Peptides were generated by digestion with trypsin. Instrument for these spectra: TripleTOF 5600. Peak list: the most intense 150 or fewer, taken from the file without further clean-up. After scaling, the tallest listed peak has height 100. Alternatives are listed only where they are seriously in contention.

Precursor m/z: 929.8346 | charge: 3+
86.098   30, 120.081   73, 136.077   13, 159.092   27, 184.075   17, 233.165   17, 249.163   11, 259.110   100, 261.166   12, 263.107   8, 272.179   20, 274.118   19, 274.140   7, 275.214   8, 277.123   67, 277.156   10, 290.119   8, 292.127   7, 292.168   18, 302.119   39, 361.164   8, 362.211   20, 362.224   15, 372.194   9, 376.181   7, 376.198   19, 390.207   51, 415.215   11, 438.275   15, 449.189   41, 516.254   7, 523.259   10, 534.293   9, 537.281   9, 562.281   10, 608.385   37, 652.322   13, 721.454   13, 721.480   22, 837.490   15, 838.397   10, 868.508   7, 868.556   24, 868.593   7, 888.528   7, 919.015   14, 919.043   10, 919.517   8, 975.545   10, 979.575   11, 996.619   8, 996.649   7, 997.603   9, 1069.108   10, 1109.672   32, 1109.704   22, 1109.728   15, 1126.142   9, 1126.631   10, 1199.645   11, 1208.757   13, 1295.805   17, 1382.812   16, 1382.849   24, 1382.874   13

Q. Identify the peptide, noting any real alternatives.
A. [+42.0106]-SFIFDWIYSGFSSVLQFLGLYKK (very high)

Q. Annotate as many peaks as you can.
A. {"275.214": "y2", "438.275": "y3", "608.385": "y5", "721.454": "y6", "868.556": "y7", "996.619": "y8", "1109.672": "y9", "1208.757": "y10", "1295.805": "y11", "1382.812": "y12", "837.490": "y15 2+", "919.015": "y16 2+", "975.545": "y17 2+", "1199.645": "y20 2+", "277.123": "b2", "390.207": "b3", "537.281": "b4", "838.397": "b6", "979.575": "y8-NH3", "259.110": "b2-H2O", "372.194": "b3-H2O", "362.211": "a3", "249.163": "internal-IY-CO", "263.107": "internal-FD", "277.156": "internal-IY", "292.168": "internal-YK", "302.119": "internal-DW", "449.189": "internal-FDW", "523.259": "internal-FIFD", "86.098": "imm(L/I)", "120.081": "imm(F)", "136.077": "imm(Y)", "159.092": "imm(W)", "919.517": "y16 2+ isotope"}

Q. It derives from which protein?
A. Small COPII coat GTPase SAR1B (SAR1B, Q9Y6B6), residues 2 to 24.